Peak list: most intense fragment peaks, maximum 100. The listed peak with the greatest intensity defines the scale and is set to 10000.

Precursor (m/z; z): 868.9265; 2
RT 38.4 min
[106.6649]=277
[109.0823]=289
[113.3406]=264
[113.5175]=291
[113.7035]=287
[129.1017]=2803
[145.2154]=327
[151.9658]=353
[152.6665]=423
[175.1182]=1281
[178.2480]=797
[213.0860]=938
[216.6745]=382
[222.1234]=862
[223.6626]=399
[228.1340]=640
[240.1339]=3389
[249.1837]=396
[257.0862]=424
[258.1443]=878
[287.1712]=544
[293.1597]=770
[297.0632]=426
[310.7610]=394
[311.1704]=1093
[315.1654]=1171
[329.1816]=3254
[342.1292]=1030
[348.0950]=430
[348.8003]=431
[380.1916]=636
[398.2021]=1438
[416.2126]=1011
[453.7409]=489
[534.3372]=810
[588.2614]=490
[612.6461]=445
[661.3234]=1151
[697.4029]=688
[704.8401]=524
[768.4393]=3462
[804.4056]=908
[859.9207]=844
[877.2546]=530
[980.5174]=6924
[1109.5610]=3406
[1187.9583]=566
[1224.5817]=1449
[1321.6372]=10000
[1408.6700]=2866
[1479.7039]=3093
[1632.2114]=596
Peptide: EKASPDEPDAYFLVR
Confidence in the match: 0.99
Alternatives: none
Mods: none
Monoisotopic mass: 1735.8417 Da
Intensity explained: 75%
Cleavages seen: 11 of 14
Precursor neutral mass: 1735.838 Da
Stretches of unproven order: P8-D9, F12-V14
Annotation:
y1: 175.12
internal PD: 213.09
b2-H2O: 240.13
b2: 258.14
internal KAS: 287.17
b3-H2O: 311.17
b3: 329.18
internal PDE: 342.13
b4-H2O: 398.20
b4: 416.21
y4: 534.34
y11^2: 661.32
y5: 697.40
y12^2: 704.84
y6: 768.44
y14^2: 804.41
precursor-H2O^2: 859.92
y8: 980.52
y9: 1109.56
y10: 1224.58
y11: 1321.64
y12: 1408.67
y13: 1479.70

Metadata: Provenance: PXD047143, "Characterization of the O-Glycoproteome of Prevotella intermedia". The sample material stems from Prevotella intermedia ATCC 25611 = DSM 20706. Sample details: strain: ATCC 25611. Peptides were produced with trypsin as the protease. Mass spectrometer used: Orbitrap Fusion Lumos.